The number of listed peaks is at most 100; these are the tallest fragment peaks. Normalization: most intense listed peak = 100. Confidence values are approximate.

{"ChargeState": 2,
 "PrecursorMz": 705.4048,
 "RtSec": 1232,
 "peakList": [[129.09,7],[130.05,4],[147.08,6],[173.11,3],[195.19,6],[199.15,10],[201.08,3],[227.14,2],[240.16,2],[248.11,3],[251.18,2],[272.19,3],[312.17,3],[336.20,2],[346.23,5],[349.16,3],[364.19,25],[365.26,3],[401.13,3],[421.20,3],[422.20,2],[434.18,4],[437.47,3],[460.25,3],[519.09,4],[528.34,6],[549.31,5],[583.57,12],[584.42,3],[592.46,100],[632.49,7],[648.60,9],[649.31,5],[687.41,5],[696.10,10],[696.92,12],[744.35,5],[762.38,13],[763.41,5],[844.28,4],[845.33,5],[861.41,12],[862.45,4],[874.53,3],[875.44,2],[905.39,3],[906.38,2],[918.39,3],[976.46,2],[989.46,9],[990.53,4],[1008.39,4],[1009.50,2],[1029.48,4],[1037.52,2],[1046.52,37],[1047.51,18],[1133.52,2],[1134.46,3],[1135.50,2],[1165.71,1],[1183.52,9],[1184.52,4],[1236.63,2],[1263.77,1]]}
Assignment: LIHGQVATRWTK
Chance of being right: 99%
Could also be: n/a
Monoisotopic mass: 1408.7939 Da
Bond coverage: 8 of 11
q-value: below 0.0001
Observed mass: 1408.795 Da
Residues whose order the peaks leave open: A7-R9
Annotation:
- y1, 147.08
- y2, 248.11
- y3, 434.18
- y6, 762.38
- y7, 861.41
- y8, 989.46
- y9, 1046.52
- y10, 1183.52
- y10^2+, 592.46
- b2, 227.14
- b3, 364.19
- b4, 421.20
- b5, 549.31
- b9, 976.46
- b11, 1263.77
- y1-18, 129.09
- y6-18, 744.35
- y9-17, 1029.48
- b3-18, 346.23
- a2, 199.15
- a3, 336.20
- prec-18^2+, 696.10
- b3 isotope, 365.26
- y6 isotope, 763.41
- y7 isotope, 862.45
- y8 isotope, 990.53
- y9 isotope, 1047.51
- y10 isotope, 1184.52

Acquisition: Digestion enzyme: trypsin. The instrument in this experiment was Orbitrap Fusion; ions were fragmented by HCD. Fragment masses are of low resolution, good to about 0.5 m/z.